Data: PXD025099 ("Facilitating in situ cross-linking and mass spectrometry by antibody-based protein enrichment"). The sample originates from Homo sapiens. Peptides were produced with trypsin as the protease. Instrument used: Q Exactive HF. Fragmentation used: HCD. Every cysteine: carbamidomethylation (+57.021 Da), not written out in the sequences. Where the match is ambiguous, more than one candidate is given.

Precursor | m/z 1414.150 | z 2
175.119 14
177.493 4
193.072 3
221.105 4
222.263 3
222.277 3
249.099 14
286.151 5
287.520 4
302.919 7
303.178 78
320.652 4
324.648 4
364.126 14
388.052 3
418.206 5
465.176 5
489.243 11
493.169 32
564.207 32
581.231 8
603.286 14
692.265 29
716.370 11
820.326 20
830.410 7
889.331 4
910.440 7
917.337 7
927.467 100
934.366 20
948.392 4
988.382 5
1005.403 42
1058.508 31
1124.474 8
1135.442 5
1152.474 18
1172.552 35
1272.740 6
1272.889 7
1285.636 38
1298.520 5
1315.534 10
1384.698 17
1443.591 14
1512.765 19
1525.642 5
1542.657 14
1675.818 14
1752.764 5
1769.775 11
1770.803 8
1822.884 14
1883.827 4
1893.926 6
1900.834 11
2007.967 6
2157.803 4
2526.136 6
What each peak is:
mz,ion
175.119,y1 +R
830.410,y8
1172.552,y12
1285.636,y13 +L
1512.765,y15 +LN
1315.534,b12
1542.657,b14 +LN
1525.642,b14-NH3
ID: LECSGTVSAYCSLNLPGSTDPPTSASR (confidence 0.60); another sequence or form (confidence 0.40)
Observed mass: 2826.285 Da